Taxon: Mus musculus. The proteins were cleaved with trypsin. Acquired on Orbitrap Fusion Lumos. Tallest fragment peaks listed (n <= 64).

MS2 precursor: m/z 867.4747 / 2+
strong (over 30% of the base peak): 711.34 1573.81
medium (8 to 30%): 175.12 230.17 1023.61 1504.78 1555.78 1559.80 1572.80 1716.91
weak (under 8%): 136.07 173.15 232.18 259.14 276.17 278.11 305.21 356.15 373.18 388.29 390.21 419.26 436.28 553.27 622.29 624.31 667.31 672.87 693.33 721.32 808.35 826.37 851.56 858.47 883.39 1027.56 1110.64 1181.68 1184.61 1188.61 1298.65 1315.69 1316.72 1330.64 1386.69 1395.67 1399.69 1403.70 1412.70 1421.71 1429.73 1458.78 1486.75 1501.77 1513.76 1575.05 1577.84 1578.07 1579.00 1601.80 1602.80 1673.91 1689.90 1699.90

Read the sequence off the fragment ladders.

A precursor at m/z 867.4747 with charge 2+ means a neutral mass of 1732.935 Da.

Starting from water plus a proton (19.018), the y series reads from the C-terminus:
y1 175.12: +156.10 = R
y2 276.17: +101.05 = T
y3 390.21: +114.04 = N
y4 553.27: +163.06 = Y
y5 624.31: +71.04 = A
y6 711.34: +87.03 = S
y7 826.37: +115.03 = D
y8 883.39: +57.02 = G
y9 1315.69: +432.30 = K(+304.21)
Delta (MH+ - last y): 418.25 = N with the terminal +304.21

Take a proton (1.007) as the start and read the b series from the N-terminus:
b1 419.26: +418.25 = N with the terminal +304.21
b2 851.56: +432.30 = K(+304.21)
b4 1023.61: +172.05 = tentatively D + G, order unknown
b5 1110.64: +87.03 = S
b6 1181.68: +71.04 = A
b8 1458.78: +277.10 = tentatively N + Y, order unknown
MH+ less water exceeds the last b ion by 257.15, corresponding to tentatively R + T, order unknown

Matched to (tmtpro)-NK(tmtpro)GDSAYNTR, 1732.935 Da calc.

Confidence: 99%
Annotated peaks: 136.07: Y immonium | 175.12: y(1) | 259.14: y(2)-NH3 | 276.17: y(2) | 278.11: internal-YN | 305.21: cleaved tag | 373.18: y(3)-NH3 | 390.21: y(3) | 419.26: b(1) | 553.27: y(4) | 624.31: y(5) | 672.87: b(7)++ | 693.33: y(6)-H2O | 711.34: y(6) | 808.35: y(7)-H2O | 826.37: y(7) | 851.56: b(2) | 858.47: precursor-H2O++ | 883.39: y(8) | 1023.61: b(4) | 1110.64: b(5) | 1181.68: b(6) | 1315.69: y(9) | 1458.78: b(8)